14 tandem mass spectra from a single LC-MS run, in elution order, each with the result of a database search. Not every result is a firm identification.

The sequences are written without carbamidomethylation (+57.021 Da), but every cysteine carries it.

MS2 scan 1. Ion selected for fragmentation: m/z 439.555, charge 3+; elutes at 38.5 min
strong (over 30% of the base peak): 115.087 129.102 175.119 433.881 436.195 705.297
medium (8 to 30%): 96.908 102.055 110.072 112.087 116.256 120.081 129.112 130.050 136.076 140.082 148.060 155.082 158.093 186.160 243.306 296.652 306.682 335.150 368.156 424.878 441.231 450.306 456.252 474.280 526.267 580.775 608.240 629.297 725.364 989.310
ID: RIGERPGDTCR
Match confidence: 99%
Alternatives: none
Mods: only the fixed ones; Calculated mass: 1315.6415 Da; Order taken from the database: I2-E4, G7-D8
Marked peaks: y1 (175.119), y2 (335.150), y3 (436.195), y5 (608.240), y6 (705.297), y10^2 (580.775), b4 (456.252), b5^2 (306.682), b8^2 (441.231), y1-NH3 (158.093), a1 (129.112), parent-NH3^3 (433.881), int. PG (155.082), Imm-E (102.055), Imm-R-NH3 (112.087)

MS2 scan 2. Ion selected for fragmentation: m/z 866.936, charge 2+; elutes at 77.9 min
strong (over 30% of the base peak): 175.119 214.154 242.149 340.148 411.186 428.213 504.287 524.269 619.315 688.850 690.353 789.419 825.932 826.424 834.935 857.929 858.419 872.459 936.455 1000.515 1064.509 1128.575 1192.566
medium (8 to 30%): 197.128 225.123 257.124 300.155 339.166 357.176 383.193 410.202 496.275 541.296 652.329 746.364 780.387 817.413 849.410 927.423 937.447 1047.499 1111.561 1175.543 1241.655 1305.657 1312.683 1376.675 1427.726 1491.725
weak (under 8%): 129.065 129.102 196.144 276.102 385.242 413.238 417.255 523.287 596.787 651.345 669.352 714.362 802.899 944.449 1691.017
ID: QLDALQQM(ox)VADSNKR
Match confidence: 99%
Alternatives: none
Mods: oxidation on M8; Calculated mass: 1731.8574 Da; Order taken from the database: N13-K14
Marked peaks: y1 (175.119), y3 (417.255), y4 (504.287), y5 (619.315), y6 (690.353), y7 (789.419), y8 (936.455), y9 (1064.509), y10 (1192.566), y10^2 (596.787), y11 (1305.657), y12 (1376.675), y12^2 (688.850), y13 (1491.725), y13^2 (746.364), y14^2 (802.899), b2 (242.149), b3 (357.176), b4 (428.213), b5 (541.296), b6 (669.352), b8 (944.449), y8-CH4SO (872.459), y9-CH4SO (1000.515), y9-NH3 (1047.499), y10-CH4SO (1128.575), y10-NH3 (1175.543), y11-CH4SO (1241.655), y13-CH4SO (1427.726), y13-CH4SO^2 (714.362), b2-NH3 (225.123), b3-H2O (339.166), b3-NH3 (340.148), b4-H2O (410.202), b4-NH3 (411.186), b5-H2O (523.287), b5-NH3 (524.269), b6-H2O (651.345), b6-NH3 (652.329), b7-NH3 (780.387), b8-NH3 (927.423), a2 (214.154), parent-CH4SO^2 (834.935), parent-H2O^2 (857.929), parent-NH3^2 (858.419), int. QQ (257.124), int. QM(ox) (276.102), int. LDA (300.155), int. LDAL (413.238)

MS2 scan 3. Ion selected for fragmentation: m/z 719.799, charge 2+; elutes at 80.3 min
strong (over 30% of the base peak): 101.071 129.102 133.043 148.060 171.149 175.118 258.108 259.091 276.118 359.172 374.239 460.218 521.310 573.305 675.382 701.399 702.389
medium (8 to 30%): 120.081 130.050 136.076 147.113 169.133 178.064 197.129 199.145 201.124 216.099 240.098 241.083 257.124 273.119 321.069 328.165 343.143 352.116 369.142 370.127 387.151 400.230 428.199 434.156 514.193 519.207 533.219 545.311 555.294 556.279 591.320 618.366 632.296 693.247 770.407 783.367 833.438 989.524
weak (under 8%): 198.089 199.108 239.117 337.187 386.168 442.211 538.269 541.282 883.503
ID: VVCCLGSDGSQQE
Match confidence: 99%
Alternatives: none
Mods: only the fixed ones; Calculated mass: 1437.5864 Da; Order taken from the database: G6-Q11
Marked peaks: y1 (148.060), y2 (276.118), b2 (199.145), b3 (359.172), b4 (519.207), b5 (632.296), y1-H2O (130.050), y2-H2O (258.108), y2-NH3 (259.091), y3-H2O (386.168), y3-NH3 (387.151), a2 (171.149), int. GSQ (273.119), int. CCL (434.156), int. VCCL (533.219), Imm-Q (101.071), Imm-C(cam) (133.043)

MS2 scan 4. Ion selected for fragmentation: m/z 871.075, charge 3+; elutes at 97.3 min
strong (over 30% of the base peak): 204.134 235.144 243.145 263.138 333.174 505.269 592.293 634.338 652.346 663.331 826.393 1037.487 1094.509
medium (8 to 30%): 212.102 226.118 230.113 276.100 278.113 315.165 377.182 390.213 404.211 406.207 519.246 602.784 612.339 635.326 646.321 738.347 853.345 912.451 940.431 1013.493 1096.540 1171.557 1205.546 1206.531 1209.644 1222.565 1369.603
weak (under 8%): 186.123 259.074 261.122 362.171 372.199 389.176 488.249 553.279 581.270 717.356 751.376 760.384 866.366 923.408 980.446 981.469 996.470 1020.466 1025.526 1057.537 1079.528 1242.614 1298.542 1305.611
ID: VYNKFPYTTQM(ox)QGPNYASTAEGK
Match confidence: 99%
Alternatives: none
Mods: oxidation on M11; Calculated mass: 2610.2061 Da; Order taken from the database: V1-Y2, P6-Y7, T8-Q10, S18-T19, G22-K23
Marked peaks: y2 (204.134), y3 (333.174), y4 (404.211), y6 (592.293), y7 (663.331), y8 (826.393), y9 (940.431), y10 (1037.487), y10^2 (519.246), y11 (1094.509), y12 (1222.565), y13 (1369.603), y18^2 (980.446), b2 (263.138), b3 (377.182), b4 (505.269), b5 (652.346), b7 (912.451), b10 (1242.614), y2-H2O (186.123), y3-H2O (315.165), y9-NH3 (923.408), y10-NH3 (1020.466), y12-NH3 (1205.546), y12-H2O^2 (602.784), y13-CH4SO (1305.611), b4-NH3 (488.249), b5-H2O (634.338), b5-NH3 (635.326), b8-NH3 (996.470), b9-H2O (1096.540), a2 (235.144), int. PN (212.102), int. TQ (230.113), int. NK (243.145), int. PY (261.122), int. QM(ox) (276.100), int. YN (278.113), int. PYT (362.171), int. NKF (390.213), int. YNK (406.207), int. YNKF (553.279)

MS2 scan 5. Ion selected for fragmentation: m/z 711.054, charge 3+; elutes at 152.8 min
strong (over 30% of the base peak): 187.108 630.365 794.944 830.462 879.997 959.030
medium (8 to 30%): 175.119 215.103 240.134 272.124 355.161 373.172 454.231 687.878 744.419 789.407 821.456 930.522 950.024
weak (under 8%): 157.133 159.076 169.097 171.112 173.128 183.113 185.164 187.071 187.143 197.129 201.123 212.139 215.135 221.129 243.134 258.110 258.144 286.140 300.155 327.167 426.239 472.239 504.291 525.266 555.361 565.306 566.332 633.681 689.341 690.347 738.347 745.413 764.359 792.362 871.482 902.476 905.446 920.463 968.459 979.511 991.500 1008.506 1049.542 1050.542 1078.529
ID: none found

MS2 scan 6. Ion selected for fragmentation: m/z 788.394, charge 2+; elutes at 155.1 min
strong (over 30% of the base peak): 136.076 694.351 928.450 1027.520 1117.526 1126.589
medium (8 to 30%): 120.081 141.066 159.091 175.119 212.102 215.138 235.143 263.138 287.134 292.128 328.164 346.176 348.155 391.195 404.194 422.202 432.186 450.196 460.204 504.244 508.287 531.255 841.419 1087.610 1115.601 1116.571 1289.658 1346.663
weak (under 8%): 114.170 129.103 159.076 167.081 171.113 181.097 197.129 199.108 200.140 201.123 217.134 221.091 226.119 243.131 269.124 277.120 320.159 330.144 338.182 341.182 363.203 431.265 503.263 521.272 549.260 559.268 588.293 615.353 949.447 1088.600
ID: FPTLPAAN(deam)FPNTER
Match confidence: 35%
Alternatives: FPTLPAANFPN(deam)TER [25%]; anything else [40%]
The peaks do not settle the modification site.
Marked peaks, assuming the first: y1 (175.119), y10 (1117.526), y10^2 (559.268), b3 (346.176), y2-NH3 (287.134), b3-H2O (328.164), a2 (217.134), Imm-F (120.081)

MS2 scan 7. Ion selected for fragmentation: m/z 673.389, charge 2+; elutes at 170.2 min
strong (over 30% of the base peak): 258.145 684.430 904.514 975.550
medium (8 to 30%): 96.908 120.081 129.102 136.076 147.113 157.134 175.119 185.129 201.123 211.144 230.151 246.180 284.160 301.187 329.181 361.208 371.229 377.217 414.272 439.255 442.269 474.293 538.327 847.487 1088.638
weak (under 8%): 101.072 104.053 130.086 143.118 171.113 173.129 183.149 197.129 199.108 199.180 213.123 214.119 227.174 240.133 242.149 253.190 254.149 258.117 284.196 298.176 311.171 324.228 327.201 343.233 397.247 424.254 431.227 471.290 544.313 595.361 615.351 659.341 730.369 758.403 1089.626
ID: SGILAGYPLIDVK
Match confidence: 99%
Alternatives: none
Mods: none; Calculated mass: 1344.7653 Da; Order taken from the database: S1-I3, P8-L9
Marked peaks: y1 (147.113), y2 (246.180), y3 (361.208), y4 (474.293), y6 (684.430), y7 (847.487), y7^2 (424.254), y8 (904.514), y9 (975.550), y10 (1088.638), b3 (258.145), b4 (371.229), b5 (442.269), y1-H2O (129.102), y1-NH3 (130.086), b3-H2O (240.133), a3 (230.151), a4 (343.233), a5 (414.272), int. GI-CO (143.118), int. LA-CO (157.134), int. GI (171.113), int. PL-CO (183.149), int. LA (185.129), int. IL-CO (199.180), int. PL (211.144), int. IL (227.174), int. LAG (242.149), int. GIL (284.196), int. PLI (324.228), int. GYPL (431.227), int. PLID (439.255), int. PLIDV (538.327), Imm-Y (136.076)

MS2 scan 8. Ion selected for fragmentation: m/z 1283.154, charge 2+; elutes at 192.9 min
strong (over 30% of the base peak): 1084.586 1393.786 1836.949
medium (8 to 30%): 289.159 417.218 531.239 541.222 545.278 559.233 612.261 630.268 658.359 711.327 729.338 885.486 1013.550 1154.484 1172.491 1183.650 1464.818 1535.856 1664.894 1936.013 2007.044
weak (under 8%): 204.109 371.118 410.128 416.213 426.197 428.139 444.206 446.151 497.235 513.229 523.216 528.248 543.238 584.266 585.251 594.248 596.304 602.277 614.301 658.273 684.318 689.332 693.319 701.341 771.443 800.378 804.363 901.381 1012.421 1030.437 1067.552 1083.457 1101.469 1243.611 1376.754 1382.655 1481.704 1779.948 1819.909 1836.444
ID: NN(deam)GTGIAVGDEAAPLIANNLIQQNR as its M+1 isotope
Match confidence: 90%
Alternatives: none
Mods: deamidation on N2; Calculated mass: 2563.2990 Da; Order taken from the database: N1-I6, G9-D10, P14-L15, I16-N18, N24-R25
Marked peaks: y2 (289.159), y3 (417.218), y4 (545.278), y5 (658.359), y6 (771.443), y7 (885.486), y10 (1183.650), y12 (1393.786), y13 (1464.818), y14 (1535.856), y15 (1664.894), y17 (1836.949), y18 (1936.013), y19 (2007.044), y4-NH3 (528.248), y12-NH3 (1376.754), y17-NH3 (1819.909), b4-NH3 (371.118), b5-NH3 (428.139), b6-NH3 (541.222), b7-NH3 (612.261), b8-NH3 (711.327), b11-NH3 (1012.421), b12-NH3 (1083.457), b13-NH3 (1154.484)

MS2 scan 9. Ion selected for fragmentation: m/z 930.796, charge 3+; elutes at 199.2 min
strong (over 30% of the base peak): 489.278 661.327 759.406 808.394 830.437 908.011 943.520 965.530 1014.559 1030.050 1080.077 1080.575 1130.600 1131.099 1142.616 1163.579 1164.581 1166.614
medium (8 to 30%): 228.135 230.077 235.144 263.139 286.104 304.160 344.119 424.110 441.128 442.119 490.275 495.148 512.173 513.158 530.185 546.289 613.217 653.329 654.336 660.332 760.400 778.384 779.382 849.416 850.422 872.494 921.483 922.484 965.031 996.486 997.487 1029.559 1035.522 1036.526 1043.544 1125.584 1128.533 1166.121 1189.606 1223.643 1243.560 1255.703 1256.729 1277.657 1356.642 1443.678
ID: VYYNLLSGQAEDGTIGANLFGDSVQR as its M+3 isotope
Match confidence: 90%
Alternatives: none
Mods: none; Calculated mass: 2786.3511 Da; Order taken from the database: V1-Y2, Y3-L5, L6-I15, G16-A17, G21-D22, S23-R26
Marked peaks: y4 (489.278), y6 (661.327), y7 (808.394), y8 (921.483), y9 (1035.522), y11 (1163.579), b2 (263.139), b5 (653.329), a2 (235.144), b5 isotope (654.336), y8 isotope (922.484), y9 isotope (1036.526), y11 isotope (1164.581)

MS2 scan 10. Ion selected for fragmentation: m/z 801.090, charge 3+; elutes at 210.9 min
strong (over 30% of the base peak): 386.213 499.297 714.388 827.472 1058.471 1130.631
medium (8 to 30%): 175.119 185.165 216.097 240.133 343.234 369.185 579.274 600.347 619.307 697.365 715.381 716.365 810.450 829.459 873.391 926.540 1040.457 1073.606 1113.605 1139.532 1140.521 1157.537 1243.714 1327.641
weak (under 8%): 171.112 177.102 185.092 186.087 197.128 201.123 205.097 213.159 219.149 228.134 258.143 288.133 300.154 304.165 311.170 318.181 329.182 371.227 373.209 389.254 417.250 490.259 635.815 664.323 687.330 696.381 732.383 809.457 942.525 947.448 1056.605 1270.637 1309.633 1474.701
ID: LSGLGGSDADGRVVGFVINSLPNR as its M+1 isotope
Match confidence: 65%
Alternatives: LSGLGGSDADGRVVGFVIN(deam)SLPNR [20%]; anything else [15%]
The 1 Da shift has two readings: isotope or deamidation.
Marked peaks, assuming the first: y1 (175.119), y3 (386.213), y4 (499.297), b2 (201.123), b3 (258.143), b4 (371.227), b8 (687.330), b10 (873.391), y3-NH3 (369.185), b3-H2O (240.133), a4 (343.234), int. GLG (228.134), int. VGF (304.165), int. GFVI (417.250)

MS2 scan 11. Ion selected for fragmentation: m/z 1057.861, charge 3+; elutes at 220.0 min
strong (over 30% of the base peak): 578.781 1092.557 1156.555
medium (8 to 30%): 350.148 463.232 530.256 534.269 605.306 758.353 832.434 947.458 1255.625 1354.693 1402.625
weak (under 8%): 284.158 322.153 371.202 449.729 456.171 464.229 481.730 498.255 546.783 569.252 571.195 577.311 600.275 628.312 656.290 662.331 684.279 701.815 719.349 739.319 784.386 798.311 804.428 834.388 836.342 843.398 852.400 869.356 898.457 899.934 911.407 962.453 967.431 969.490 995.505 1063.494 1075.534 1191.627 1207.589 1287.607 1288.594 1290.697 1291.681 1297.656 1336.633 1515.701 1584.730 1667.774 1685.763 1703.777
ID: YWLAAGGIDPDQEISTIVVPPPQMVAN(deam)MR as its M+2 isotope
Match confidence: 30%
Alternatives: YWLAAGGIDPDQEISTIVVPPPQ(deam)MVANMR as its M+2 isotope [10%]; YWLAAGGIDPDQ(deam)EISTIVVPPPQMVANMR as its M+2 isotope [10%]; anything else [50%]
Marked peaks, assuming the first: b2 (350.148), b3 (463.232), b4 (534.269), b5 (605.306), b6 (662.331), b7 (719.349), b8 (832.434), b9 (947.458), b12 (1287.607), a2 (322.153), a5 (577.311)

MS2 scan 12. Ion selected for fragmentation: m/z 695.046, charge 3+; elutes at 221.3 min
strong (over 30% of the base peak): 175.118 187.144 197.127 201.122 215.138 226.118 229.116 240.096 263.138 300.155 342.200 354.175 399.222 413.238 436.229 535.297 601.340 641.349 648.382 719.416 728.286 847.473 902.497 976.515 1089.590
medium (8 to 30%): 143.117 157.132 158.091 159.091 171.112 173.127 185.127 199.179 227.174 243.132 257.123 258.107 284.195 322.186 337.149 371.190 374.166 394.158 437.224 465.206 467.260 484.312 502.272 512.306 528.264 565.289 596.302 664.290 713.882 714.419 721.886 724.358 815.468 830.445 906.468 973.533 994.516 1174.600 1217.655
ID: none found

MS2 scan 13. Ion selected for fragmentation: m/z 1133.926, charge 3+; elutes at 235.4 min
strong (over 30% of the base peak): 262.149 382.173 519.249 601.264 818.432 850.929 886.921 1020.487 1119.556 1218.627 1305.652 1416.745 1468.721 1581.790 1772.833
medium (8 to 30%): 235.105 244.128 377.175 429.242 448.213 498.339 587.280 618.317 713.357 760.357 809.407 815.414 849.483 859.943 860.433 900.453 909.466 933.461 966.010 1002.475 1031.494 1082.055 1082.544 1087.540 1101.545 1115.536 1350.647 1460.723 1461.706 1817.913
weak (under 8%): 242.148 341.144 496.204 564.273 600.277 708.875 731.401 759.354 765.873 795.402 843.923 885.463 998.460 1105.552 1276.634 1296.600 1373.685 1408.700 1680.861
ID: IGPGSLIENSHIGENVTVLYSVVSDSIVAADSR as its M+1 isotope
Match confidence: 99%
Alternatives: none
Mods: none; Calculated mass: 3397.7365 Da; Order taken from the database: I1-H11, G13-V16, S21-V22, S32-R33
Marked peaks: y2 (262.149), y3 (377.175), y4 (448.213), y5 (519.249), y6 (618.317), y7 (731.401), y8 (818.432), y9 (933.461), y10 (1020.487), y11 (1119.556), y13 (1305.652), y14 (1468.721), y15 (1581.790), y16 (1680.861), b11 (1105.552), b12 (1218.627), b16^2 (809.407), b17^2 (859.943), b18 (1817.913), b18^2 (909.466), b19^2 (966.010), y10-H2O (1002.475), y11-H2O (1101.545), b11-H2O (1087.540), b17-H2O^2 (850.929), b18-H2O^2 (900.453), b21-H2O^2 (1082.055), b21-NH3^2 (1082.544), int. VAA (242.148)

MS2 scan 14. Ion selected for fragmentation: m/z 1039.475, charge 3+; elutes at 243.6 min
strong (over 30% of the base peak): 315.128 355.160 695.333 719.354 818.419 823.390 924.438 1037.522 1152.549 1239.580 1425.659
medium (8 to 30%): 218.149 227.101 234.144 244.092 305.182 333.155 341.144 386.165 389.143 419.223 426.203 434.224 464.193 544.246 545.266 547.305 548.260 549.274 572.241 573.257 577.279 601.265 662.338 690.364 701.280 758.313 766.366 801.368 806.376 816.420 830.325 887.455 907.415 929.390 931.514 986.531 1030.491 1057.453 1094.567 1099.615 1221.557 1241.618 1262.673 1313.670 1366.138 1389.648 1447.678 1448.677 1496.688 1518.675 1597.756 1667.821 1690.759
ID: AGTDAWEEVQKGFEAAWSDLTGAFENASK as its M+1 isotope
Match confidence: 65%
Alternatives: AGTDAWEEVQ(deam)KGFEAAWSDLTGAFENASK [20%]
The 1 Da shift has two readings: isotope or deamidation.
Marked peaks, assuming the first: y2 (234.144), y3 (305.182), y4 (419.223), y5 (548.260), y6 (695.333), y7 (766.366), y8 (823.390), y9 (924.438), y10 (1037.522), y11 (1152.549), y12 (1239.580), y13 (1425.659), y14 (1496.688), b16 (1690.759), y9-NH3 (907.415), b15-H2O^2 (801.368), int. EN (244.092), int. ENA (315.128), int. WSD (389.143)

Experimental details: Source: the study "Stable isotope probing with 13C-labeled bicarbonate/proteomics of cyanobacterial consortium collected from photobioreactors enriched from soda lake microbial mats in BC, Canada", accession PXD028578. The material is from Phormidium sp. OSCR. Stable isotope probing with 13C-bicarbonate combined with metaproteomics was used to follow carbon transfer from the cyanobacterium Candidatus Phormidium alkaliphilum to heterotrophic members of an alkaliphilic soda-lake consortium. Cultures from a stirred photobioreactor received 2% 13C bicarbonate under a 16:8 h light:dark cycle. Samples were taken initially and at the end of each day and night over two days. Cell pellets lysed in SDT buffer with bead beating and heating; FASP tryptic digestion; nanoLC on 50 cm PepMap C18 column, 260 min gradient, Q Exactive Plus Orbitrap; 13C/12C of peptides by Calis-p. Conditions of this sample: material: cell pellet; treatment: 13C-bicarbonate (2% 13C); setting: stirred photobioreactor, 16:8 h light:dark. Enzyme: trypsin. How were the ions fragmented? By HCD.